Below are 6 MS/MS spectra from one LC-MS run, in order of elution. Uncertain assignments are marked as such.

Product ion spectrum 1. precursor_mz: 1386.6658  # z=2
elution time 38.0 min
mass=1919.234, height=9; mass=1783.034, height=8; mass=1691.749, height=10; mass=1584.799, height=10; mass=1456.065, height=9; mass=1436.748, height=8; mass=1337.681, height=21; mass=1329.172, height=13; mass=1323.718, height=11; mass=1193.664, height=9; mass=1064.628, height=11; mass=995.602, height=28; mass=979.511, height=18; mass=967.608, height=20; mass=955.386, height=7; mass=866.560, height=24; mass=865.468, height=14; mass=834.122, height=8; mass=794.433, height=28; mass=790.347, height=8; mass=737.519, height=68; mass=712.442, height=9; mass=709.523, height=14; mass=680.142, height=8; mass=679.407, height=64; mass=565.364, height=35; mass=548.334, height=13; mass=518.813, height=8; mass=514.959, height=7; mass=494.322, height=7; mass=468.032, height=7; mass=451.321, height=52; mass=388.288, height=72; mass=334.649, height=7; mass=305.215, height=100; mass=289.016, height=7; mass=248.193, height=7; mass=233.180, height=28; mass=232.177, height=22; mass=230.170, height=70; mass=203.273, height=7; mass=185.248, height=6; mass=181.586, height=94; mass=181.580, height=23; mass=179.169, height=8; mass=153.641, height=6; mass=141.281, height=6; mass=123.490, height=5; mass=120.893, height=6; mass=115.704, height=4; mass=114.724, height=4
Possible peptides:
1. [+304.2071]-K[+304.2071]EES[+79.9663]EENEENADNNK[+304.2071] via the M+1 peak	secure
Elemental formula: C92[13C]21H183N24[15N]6O47P
Calculated monoisotopic mass: 2770.3116 Da
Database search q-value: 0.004
Protein: Ubiquitin carboxyl-terminal hydrolase, putative (PF3D7_0726500, Q8IBJ1)
Organism: Plasmodium falciparum
Stretches of unproven order: S4-E9
Peak assignments:
mass=1919.234, height=9 = unassigned; mass=1783.034, height=8 = unassigned; mass=1691.749, height=10 = unassigned; mass=1584.799, height=10 = unassigned; mass=1456.065, height=9 = unassigned; mass=1436.748, height=8 = b7-98; mass=1337.681, height=21 = unassigned; mass=1329.172, height=13 = unassigned; mass=1323.718, height=11 = unassigned; mass=1193.664, height=9 = b5-98; mass=1064.628, height=11 = b4-98; mass=995.602, height=28 = b3; mass=979.511, height=18 = y6; mass=967.608, height=20 = a3; mass=955.386, height=7 = unassigned; mass=866.560, height=24 = b2; mass=865.468, height=14 = y5; mass=834.122, height=8 = unassigned; mass=794.433, height=28 = y4; mass=790.347, height=8 = unassigned; mass=737.519, height=68 = b1; mass=712.442, height=9 = unassigned; mass=709.523, height=14 = a1; mass=680.142, height=8 = unassigned; mass=679.407, height=64 = y3; mass=565.364, height=35 = y2; mass=548.334, height=13 = y2-17; mass=518.813, height=8 = unassigned; mass=514.959, height=7 = unassigned; mass=494.322, height=7 = unassigned; mass=468.032, height=7 = unassigned; mass=451.321, height=52 = y1; mass=388.288, height=72 = unassigned; mass=334.649, height=7 = unassigned; mass=305.215, height=100 = tag ion; mass=289.016, height=7 = unassigned; mass=248.193, height=7 = unassigned; mass=233.180, height=28 = unassigned; mass=232.177, height=22 = unassigned; mass=230.170, height=70 = unassigned; mass=203.273, height=7 = unassigned; mass=185.248, height=6 = unassigned; mass=181.586, height=94 = unassigned; mass=181.580, height=23 = unassigned; mass=179.169, height=8 = unassigned; mass=153.641, height=6 = unassigned; mass=141.281, height=6 = unassigned; mass=123.490, height=5 = unassigned; mass=120.893, height=6 = unassigned; mass=115.704, height=4 = unassigned; mass=114.724, height=4 = unassigned

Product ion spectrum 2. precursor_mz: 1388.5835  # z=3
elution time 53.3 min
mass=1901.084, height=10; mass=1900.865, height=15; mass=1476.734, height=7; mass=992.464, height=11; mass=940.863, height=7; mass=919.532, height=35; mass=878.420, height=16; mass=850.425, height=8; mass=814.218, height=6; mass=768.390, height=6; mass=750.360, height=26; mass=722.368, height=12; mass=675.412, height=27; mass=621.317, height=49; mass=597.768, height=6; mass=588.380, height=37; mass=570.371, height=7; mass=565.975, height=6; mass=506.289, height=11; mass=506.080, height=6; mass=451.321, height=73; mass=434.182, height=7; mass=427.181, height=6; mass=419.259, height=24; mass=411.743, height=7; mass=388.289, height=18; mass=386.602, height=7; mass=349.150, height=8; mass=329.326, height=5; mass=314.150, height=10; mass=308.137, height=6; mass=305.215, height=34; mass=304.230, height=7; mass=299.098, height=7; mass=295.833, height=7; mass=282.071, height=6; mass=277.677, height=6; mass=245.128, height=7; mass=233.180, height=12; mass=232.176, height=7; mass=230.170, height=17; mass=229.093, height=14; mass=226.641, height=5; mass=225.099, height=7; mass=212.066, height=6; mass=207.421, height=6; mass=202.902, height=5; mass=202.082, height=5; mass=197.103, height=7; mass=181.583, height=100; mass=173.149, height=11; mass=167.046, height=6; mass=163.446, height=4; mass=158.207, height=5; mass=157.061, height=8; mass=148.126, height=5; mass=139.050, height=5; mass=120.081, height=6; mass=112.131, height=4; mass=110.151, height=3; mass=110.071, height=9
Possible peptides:
1. [+304.2071]-NSDEQNNSNNNNNNSSSSNFC[+57.0215]SNNNS[+79.9663]PFSHK[+304.2071] via the M+2 peak	outside chance
2. [+304.2071]-NSDEQNNS[+79.9663]N[+0.9840]NNNNNSSSSNFC[+57.0215]SNNNSPFSHK[+304.2071] via the M+1 peak	outside chance
3. [+304.2071]-NSDEQNNS[+79.9663]NNNNNN[+0.9840]SSSSNFC[+57.0215]SNNNSPFSHK[+304.2071] via the M+1 peak	outside chance
4. [+304.2071]-NSDEQNNS[+79.9663]NNNN[+0.9840]NNSSSSNFC[+57.0215]SNNNSPFSHK[+304.2071] via the M+1 peak	outside chance
Peak assignments (first sequence):
mass=1901.084, height=10 = unassigned; mass=1900.865, height=15 = unassigned; mass=1476.734, height=7 = unassigned; mass=992.464, height=11 = b6; mass=940.863, height=7 = unassigned; mass=919.532, height=35 = y5; mass=878.420, height=16 = b5; mass=850.425, height=8 = a5; mass=814.218, height=6 = unassigned; mass=768.390, height=6 = unassigned; mass=750.360, height=26 = b4; mass=722.368, height=12 = a4; mass=675.412, height=27 = y3; mass=621.317, height=49 = b3; mass=597.768, height=6 = unassigned; mass=588.380, height=37 = y2; mass=570.371, height=7 = y2-18; mass=565.975, height=6 = unassigned; mass=506.289, height=11 = b2; mass=506.080, height=6 = unassigned; mass=451.321, height=73 = y1; mass=434.182, height=7 = unassigned; mass=427.181, height=6 = unassigned; mass=419.259, height=24 = b1; mass=411.743, height=7 = y4^2; mass=388.289, height=18 = unassigned; mass=386.602, height=7 = unassigned; mass=349.150, height=8 = internal-SNF; mass=329.326, height=5 = unassigned; mass=314.150, height=10 = unassigned; mass=308.137, height=6 = unassigned; mass=305.215, height=34 = tag ion; mass=304.230, height=7 = unassigned; mass=299.098, height=7 = unassigned; mass=295.833, height=7 = unassigned; mass=282.071, height=6 = unassigned; mass=277.677, height=6 = unassigned; mass=245.128, height=7 = internal-PF; mass=233.180, height=12 = unassigned; mass=232.176, height=7 = unassigned; mass=230.170, height=17 = unassigned; mass=229.093, height=14 = internal-NN; mass=226.641, height=5 = unassigned; mass=225.099, height=7 = internal-SH; mass=212.066, height=6 = unassigned; mass=207.421, height=6 = unassigned; mass=202.902, height=5 = unassigned; mass=202.082, height=5 = internal-NS; mass=197.103, height=7 = internal-SH-28; mass=181.583, height=100 = unassigned; mass=173.149, height=11 = unassigned; mass=167.046, height=6 = unassigned; mass=163.446, height=4 = unassigned; mass=158.207, height=5 = unassigned; mass=157.061, height=8 = unassigned; mass=148.126, height=5 = unassigned; mass=139.050, height=5 = unassigned; mass=120.081, height=6 = imm. F; mass=112.131, height=4 = unassigned; mass=110.151, height=3 = unassigned; mass=110.071, height=9 = imm. H

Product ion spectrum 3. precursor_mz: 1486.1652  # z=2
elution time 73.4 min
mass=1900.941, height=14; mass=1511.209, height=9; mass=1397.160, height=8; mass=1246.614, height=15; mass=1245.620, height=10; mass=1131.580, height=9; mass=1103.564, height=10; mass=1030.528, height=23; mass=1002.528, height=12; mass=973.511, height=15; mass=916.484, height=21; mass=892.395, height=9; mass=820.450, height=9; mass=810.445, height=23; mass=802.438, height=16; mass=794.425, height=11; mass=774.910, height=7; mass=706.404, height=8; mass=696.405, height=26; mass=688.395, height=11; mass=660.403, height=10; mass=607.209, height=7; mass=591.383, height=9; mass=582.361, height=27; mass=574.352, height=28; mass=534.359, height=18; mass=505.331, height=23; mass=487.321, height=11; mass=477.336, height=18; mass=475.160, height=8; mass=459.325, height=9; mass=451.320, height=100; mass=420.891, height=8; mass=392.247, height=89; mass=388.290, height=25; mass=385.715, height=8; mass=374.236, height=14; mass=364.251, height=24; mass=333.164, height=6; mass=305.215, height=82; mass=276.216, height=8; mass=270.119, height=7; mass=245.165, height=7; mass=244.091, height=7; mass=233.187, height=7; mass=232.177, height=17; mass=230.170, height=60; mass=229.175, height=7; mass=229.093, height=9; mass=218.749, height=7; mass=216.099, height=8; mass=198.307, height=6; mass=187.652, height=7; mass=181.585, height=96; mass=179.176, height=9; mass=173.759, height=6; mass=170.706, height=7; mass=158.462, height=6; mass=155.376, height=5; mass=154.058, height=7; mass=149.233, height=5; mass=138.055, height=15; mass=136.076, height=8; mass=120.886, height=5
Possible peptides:
1. [+304.2071]-SIS[+79.9663]NNNNTNTYM[+15.9949]NEYNNMK[+304.2071] via the M+1 peak	probable
Elemental formula: C107[13C]14H191N30[15N]4O46PS2
Calculated monoisotopic mass: 2969.3182 Da
Protein: Uncharacterized protein (PF3D7_1014900, Q8IJP6)
Organism: Plasmodium falciparum
Stretches of unproven order: S3-E14
Peak assignments:
mass=1900.941, height=14 = unassigned; mass=1511.209, height=9 = unassigned; mass=1397.160, height=8 = unassigned; mass=1246.614, height=15 = b9-98 M+1; mass=1245.620, height=10 = b9-98; mass=1131.580, height=9 = b8-98; mass=1103.564, height=10 = unassigned; mass=1030.528, height=23 = b7-98; mass=1002.528, height=12 = unassigned; mass=973.511, height=15 = y5; mass=916.484, height=21 = b6-98; mass=892.395, height=9 = unassigned; mass=820.450, height=9 = unassigned; mass=810.445, height=23 = y4; mass=802.438, height=16 = b5-98; mass=794.425, height=11 = unassigned; mass=774.910, height=7 = unassigned; mass=706.404, height=8 = unassigned; mass=696.405, height=26 = y3; mass=688.395, height=11 = b4-98; mass=660.403, height=10 = unassigned; mass=607.209, height=7 = unassigned; mass=591.383, height=9 = unassigned; mass=582.361, height=27 = y2; mass=574.352, height=28 = b3-98; mass=534.359, height=18 = unassigned; mass=505.331, height=23 = b2; mass=487.321, height=11 = b2-18; mass=477.336, height=18 = a2; mass=475.160, height=8 = unassigned; mass=459.325, height=9 = unassigned; mass=451.320, height=100 = y1; mass=420.891, height=8 = unassigned; mass=392.247, height=89 = b1; mass=388.290, height=25 = unassigned; mass=385.715, height=8 = unassigned; mass=374.236, height=14 = unassigned; mass=364.251, height=24 = a1; mass=333.164, height=6 = unassigned; mass=305.215, height=82 = tag ion; mass=276.216, height=8 = unassigned; mass=270.119, height=7 = unassigned; mass=245.165, height=7 = unassigned; mass=244.091, height=7 = internal-NE; mass=233.187, height=7 = unassigned; mass=232.177, height=17 = unassigned; mass=230.170, height=60 = unassigned; mass=229.175, height=7 = unassigned; mass=229.093, height=9 = internal-NN; mass=218.749, height=7 = unassigned; mass=216.099, height=8 = internal-NT; mass=198.307, height=6 = unassigned; mass=187.652, height=7 = unassigned; mass=181.585, height=96 = unassigned; mass=179.176, height=9 = unassigned; mass=173.759, height=6 = unassigned; mass=170.706, height=7 = unassigned; mass=158.462, height=6 = unassigned; mass=155.376, height=5 = unassigned; mass=154.058, height=7 = unassigned; mass=149.233, height=5 = unassigned; mass=138.055, height=15 = unassigned; mass=136.076, height=8 = imm. Y; mass=120.886, height=5 = unassigned

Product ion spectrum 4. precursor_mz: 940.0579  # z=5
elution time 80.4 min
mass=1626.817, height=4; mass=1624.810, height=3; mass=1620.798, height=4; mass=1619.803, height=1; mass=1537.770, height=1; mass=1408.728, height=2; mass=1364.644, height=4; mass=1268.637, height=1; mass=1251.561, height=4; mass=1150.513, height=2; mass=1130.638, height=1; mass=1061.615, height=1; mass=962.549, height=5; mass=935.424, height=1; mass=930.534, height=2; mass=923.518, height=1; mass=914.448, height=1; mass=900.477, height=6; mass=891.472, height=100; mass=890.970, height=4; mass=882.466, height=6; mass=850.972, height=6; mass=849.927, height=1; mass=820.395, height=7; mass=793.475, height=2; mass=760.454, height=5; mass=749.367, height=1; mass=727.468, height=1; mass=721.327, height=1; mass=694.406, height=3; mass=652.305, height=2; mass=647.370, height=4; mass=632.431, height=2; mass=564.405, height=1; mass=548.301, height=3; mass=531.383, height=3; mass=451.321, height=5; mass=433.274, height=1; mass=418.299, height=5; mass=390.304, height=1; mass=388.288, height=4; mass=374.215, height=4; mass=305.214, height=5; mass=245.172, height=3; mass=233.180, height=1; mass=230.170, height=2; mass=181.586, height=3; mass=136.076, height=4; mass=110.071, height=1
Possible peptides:
1. [+304.2071]-QDVLYETDK[+304.2071]PQTM[+15.9949]DEASYEETVDEDAHHVNEK[+304.2071] via the M+2 peak	probable
Elemental formula: C182[13C]21H312N44[15N]6O74S
Calculated monoisotopic mass: 4693.2435 Da
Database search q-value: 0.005
Protein: High molecular weight rhoptry protein 3 (RhopH3, Q8I395)
Organism: Plasmodium falciparum
Stretches of unproven order: E6-D8, P10-V22, D23-H27, N30-E31
Peak assignments:
mass=1626.817, height=4 = unassigned; mass=1624.810, height=3 = unassigned; mass=1620.798, height=4 = unassigned; mass=1619.803, height=1 = unassigned; mass=1537.770, height=1 = unassigned; mass=1408.728, height=2 = unassigned; mass=1364.644, height=4 = unassigned; mass=1268.637, height=1 = b8; mass=1251.561, height=4 = unassigned; mass=1150.513, height=2 = unassigned; mass=1130.638, height=1 = unassigned; mass=1061.615, height=1 = unassigned; mass=962.549, height=5 = unassigned; mass=935.424, height=1 = unassigned; mass=930.534, height=2 = y5; mass=923.518, height=1 = b5; mass=914.448, height=1 = unassigned; mass=900.477, height=6 = unassigned; mass=891.472, height=100 = unassigned; mass=890.970, height=4 = unassigned; mass=882.466, height=6 = unassigned; mass=850.972, height=6 = b9^2; mass=849.927, height=1 = unassigned; mass=820.395, height=7 = unassigned; mass=793.475, height=2 = y4; mass=760.454, height=5 = b4; mass=749.367, height=1 = y10^2; mass=727.468, height=1 = unassigned; mass=721.327, height=1 = unassigned; mass=694.406, height=3 = y3; mass=652.305, height=2 = unassigned; mass=647.370, height=4 = b3; mass=632.431, height=2 = unassigned; mass=564.405, height=1 = unassigned; mass=548.301, height=3 = b2; mass=531.383, height=3 = unassigned; mass=451.321, height=5 = y1; mass=433.274, height=1 = b1; mass=418.299, height=5 = unassigned; mass=390.304, height=1 = unassigned; mass=388.288, height=4 = unassigned; mass=374.215, height=4 = unassigned; mass=305.214, height=5 = tag ion; mass=245.172, height=3 = unassigned; mass=233.180, height=1 = unassigned; mass=230.170, height=2 = unassigned; mass=181.586, height=3 = unassigned; mass=136.076, height=4 = imm. Y; mass=110.071, height=1 = imm. H

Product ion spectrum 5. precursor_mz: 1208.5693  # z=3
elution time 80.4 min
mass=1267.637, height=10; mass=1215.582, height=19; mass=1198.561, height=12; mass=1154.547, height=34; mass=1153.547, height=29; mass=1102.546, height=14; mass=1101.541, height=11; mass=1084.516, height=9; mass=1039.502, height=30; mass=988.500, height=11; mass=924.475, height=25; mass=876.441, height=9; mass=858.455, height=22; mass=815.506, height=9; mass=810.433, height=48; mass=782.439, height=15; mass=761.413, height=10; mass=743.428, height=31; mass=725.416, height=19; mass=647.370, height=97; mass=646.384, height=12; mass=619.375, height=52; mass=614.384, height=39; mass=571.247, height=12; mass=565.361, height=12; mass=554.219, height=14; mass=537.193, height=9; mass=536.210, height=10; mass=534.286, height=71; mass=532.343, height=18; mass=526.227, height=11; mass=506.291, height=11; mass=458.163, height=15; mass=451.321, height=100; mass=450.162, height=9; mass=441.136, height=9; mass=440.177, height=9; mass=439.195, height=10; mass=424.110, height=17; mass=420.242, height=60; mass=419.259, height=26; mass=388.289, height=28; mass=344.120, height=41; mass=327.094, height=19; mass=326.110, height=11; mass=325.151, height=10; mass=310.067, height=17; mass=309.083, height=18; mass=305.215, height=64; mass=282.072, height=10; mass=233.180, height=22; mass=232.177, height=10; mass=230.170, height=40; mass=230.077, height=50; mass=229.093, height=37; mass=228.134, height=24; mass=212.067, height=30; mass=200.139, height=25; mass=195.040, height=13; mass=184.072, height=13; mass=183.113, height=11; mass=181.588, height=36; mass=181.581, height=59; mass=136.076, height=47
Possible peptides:
1. [+304.2071]-DNIYNDNINNDNINNDNINNEDEYK[+304.2071] via the M+2 peak	favoured
Peak assignments:
mass=1267.637, height=10 = unassigned; mass=1215.582, height=19 = y7; mass=1198.561, height=12 = y7-17; mass=1154.547, height=34 = b7 M+1; mass=1153.547, height=29 = b7; mass=1102.546, height=14 = y6 M+1; mass=1101.541, height=11 = y6; mass=1084.516, height=9 = y6-17; mass=1039.502, height=30 = b6; mass=988.500, height=11 = unassigned; mass=924.475, height=25 = b5; mass=876.441, height=9 = unassigned; mass=858.455, height=22 = y4; mass=815.506, height=9 = unassigned; mass=810.433, height=48 = b4; mass=782.439, height=15 = a4; mass=761.413, height=10 = unassigned; mass=743.428, height=31 = y3; mass=725.416, height=19 = y3-18; mass=647.370, height=97 = b3; mass=646.384, height=12 = unassigned; mass=619.375, height=52 = a3; mass=614.384, height=39 = y2; mass=571.247, height=12 = unassigned; mass=565.361, height=12 = unassigned; mass=554.219, height=14 = unassigned; mass=537.193, height=9 = unassigned; mass=536.210, height=10 = unassigned; mass=534.286, height=71 = b2; mass=532.343, height=18 = unassigned; mass=526.227, height=11 = unassigned; mass=506.291, height=11 = a2; mass=458.163, height=15 = internal-NNDN; mass=451.321, height=100 = y1; mass=450.162, height=9 = unassigned; mass=441.136, height=9 = unassigned; mass=440.177, height=9 = unassigned; mass=439.195, height=10 = unassigned; mass=424.110, height=17 = unassigned; mass=420.242, height=60 = b1; mass=419.259, height=26 = unassigned; mass=388.289, height=28 = unassigned; mass=344.120, height=41 = internal-NDN; mass=327.094, height=19 = unassigned; mass=326.110, height=11 = unassigned; mass=325.151, height=10 = unassigned; mass=310.067, height=17 = unassigned; mass=309.083, height=18 = unassigned; mass=305.215, height=64 = tag ion; mass=282.072, height=10 = unassigned; mass=233.180, height=22 = unassigned; mass=232.177, height=10 = unassigned; mass=230.170, height=40 = unassigned; mass=230.077, height=50 = internal-ND; mass=229.093, height=37 = internal-NN; mass=228.134, height=24 = internal-NI; mass=212.067, height=30 = unassigned; mass=200.139, height=25 = internal-NI-28; mass=195.040, height=13 = unassigned; mass=184.072, height=13 = unassigned; mass=183.113, height=11 = unassigned; mass=181.588, height=36 = unassigned; mass=181.581, height=59 = unassigned; mass=136.076, height=47 = imm. Y

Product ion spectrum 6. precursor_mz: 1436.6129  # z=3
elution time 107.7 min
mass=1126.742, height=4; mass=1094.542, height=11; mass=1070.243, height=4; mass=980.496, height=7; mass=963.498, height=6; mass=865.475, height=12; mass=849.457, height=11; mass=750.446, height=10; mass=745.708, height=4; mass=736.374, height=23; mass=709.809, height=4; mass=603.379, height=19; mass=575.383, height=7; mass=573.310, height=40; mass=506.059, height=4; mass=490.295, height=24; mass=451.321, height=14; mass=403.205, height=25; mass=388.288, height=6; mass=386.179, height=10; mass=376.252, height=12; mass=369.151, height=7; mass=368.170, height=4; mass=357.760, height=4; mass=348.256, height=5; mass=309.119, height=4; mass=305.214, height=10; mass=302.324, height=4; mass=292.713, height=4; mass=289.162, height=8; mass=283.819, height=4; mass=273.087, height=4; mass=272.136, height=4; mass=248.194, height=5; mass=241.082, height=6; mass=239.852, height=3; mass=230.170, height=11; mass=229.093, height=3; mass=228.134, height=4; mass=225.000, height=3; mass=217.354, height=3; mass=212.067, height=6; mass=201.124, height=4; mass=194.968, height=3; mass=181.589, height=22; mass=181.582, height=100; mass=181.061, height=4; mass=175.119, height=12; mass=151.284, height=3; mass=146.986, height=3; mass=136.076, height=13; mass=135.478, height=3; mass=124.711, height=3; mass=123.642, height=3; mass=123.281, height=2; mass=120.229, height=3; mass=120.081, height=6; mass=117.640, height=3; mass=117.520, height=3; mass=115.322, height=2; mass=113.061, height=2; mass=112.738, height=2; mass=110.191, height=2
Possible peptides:
1. [+304.2071]-ANIFDDNENM[+15.9949]QNTNNYIDNNS[+79.9663]NNC[+57.0215]NNLYGINNR via the M+1 peak	uncertain
2. [+304.2071]-ANIFDDNENM[+15.9949]QNT[+79.9663]NNYIDNNSNNC[+57.0215]NNLYGINNR via the M+1 peak	outside chance
3. [+304.2071]-ANIFDDNENM[+15.9949]QNTNNY[+79.9663]IDNNSNNC[+57.0215]NNLYGINNR via the M+1 peak	outside chance
The fragments leave the site open.
Protein: Copper-transporting ATPase (PF3D7_0904900, Q8I3A0)
Organism: Plasmodium falciparum
Peak assignments (first sequence):
mass=1126.742, height=4 = unassigned; mass=1094.542, height=11 = b7; mass=1070.243, height=4 = unassigned; mass=980.496, height=7 = b6; mass=963.498, height=6 = y8; mass=865.475, height=12 = b5; mass=849.457, height=11 = y7; mass=750.446, height=10 = b4; mass=745.708, height=4 = unassigned; mass=736.374, height=23 = y6; mass=709.809, height=4 = unassigned; mass=603.379, height=19 = b3; mass=575.383, height=7 = a3; mass=573.310, height=40 = y5; mass=506.059, height=4 = unassigned; mass=490.295, height=24 = b2; mass=451.321, height=14 = unassigned; mass=403.205, height=25 = y3; mass=388.288, height=6 = unassigned; mass=386.179, height=10 = y3-17; mass=376.252, height=12 = b1; mass=369.151, height=7 = unassigned; mass=368.170, height=4 = unassigned; mass=357.760, height=4 = unassigned; mass=348.256, height=5 = a1; mass=309.119, height=4 = unassigned; mass=305.214, height=10 = tag ion; mass=302.324, height=4 = unassigned; mass=292.713, height=4 = unassigned; mass=289.162, height=8 = y2; mass=283.819, height=4 = unassigned; mass=273.087, height=4 = unassigned; mass=272.136, height=4 = y2-17; mass=248.194, height=5 = unassigned; mass=241.082, height=6 = unassigned; mass=239.852, height=3 = unassigned; mass=230.170, height=11 = unassigned; mass=229.093, height=3 = internal-NN; mass=228.134, height=4 = internal-NI; mass=225.000, height=3 = unassigned; mass=217.354, height=3 = unassigned; mass=212.067, height=6 = unassigned; mass=201.124, height=4 = unassigned; mass=194.968, height=3 = unassigned; mass=181.589, height=22 = unassigned; mass=181.582, height=100 = unassigned; mass=181.061, height=4 = unassigned; mass=175.119, height=12 = y1; mass=151.284, height=3 = unassigned; mass=146.986, height=3 = unassigned; mass=136.076, height=13 = imm. Y; mass=135.478, height=3 = unassigned; mass=124.711, height=3 = unassigned; mass=123.642, height=3 = unassigned; mass=123.281, height=2 = unassigned; mass=120.229, height=3 = unassigned; mass=120.081, height=6 = imm. F; mass=117.640, height=3 = unassigned; mass=117.520, height=3 = unassigned; mass=115.322, height=2 = unassigned; mass=113.061, height=2 = unassigned; mass=112.738, height=2 = unassigned; mass=110.191, height=2 = unassigned

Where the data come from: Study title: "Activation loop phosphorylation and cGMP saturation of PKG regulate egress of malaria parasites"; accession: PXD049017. The material is from Plasmodium falciparum 3D7. The study examines how stimulation loop phosphorylation (T695) and cGMP binding regulate the Plasmodium falciparum cGMP-dependent protein kinase PKG during egress. Schizonts from a PKG-GFP control line and rapamycin-treated T695A and T695E mutant lines were synchronised with compound 2, released for 15 minutes, and profiled by TMTpro 18-plex phosphoproteomics. All conditions are mixed in each run. Conditions of this sample: strain: 3D7; material: schizonts; treatment: compound 2 for 2 h then washout for 15 min; extract: phosphopeptides (SMOAC TiO2 and Fe-NTA), high pH reversed-phase fraction; tmt mix: PKG-GFP control, pkg T695A and pkg T695E lines (rapamycin treated), 3 biological x 2 technical replicates; fraction: 4. Digestion enzyme: trypsin. The mass spectrometer used was Orbitrap Eclipse, with HCD as the fragmentation method.